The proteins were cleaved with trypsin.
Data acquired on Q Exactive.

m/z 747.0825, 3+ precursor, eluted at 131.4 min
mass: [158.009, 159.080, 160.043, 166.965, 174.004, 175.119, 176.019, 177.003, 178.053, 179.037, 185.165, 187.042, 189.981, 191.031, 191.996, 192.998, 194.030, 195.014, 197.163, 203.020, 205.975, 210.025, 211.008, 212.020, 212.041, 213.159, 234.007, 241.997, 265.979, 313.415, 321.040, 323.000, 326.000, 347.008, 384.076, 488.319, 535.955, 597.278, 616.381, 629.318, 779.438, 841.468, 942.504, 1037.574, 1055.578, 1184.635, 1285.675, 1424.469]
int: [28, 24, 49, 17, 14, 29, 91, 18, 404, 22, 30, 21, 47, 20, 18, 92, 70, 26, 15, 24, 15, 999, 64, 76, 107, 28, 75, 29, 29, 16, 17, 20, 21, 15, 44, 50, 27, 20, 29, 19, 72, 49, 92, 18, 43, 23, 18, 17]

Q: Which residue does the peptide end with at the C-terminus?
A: R = arginine.

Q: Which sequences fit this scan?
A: VLASDLELLTEIYYQTLVR
Estimated probability: 99%

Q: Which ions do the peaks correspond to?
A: {"y1": 175.12, "a2": 185.17, "b2": 213.16, "y4": 488.32, "y5": 616.38, "y6": 779.44, "b8": 841.47, "y7": 942.50, "b10-H2O": 1037.57, "b11": 1184.64, "y10": 1285.68}

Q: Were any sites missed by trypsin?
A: No, none.

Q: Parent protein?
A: Succinyl-diaminopimelate desuccinylase (dapE, Q9I4H5), residues 362 to 380.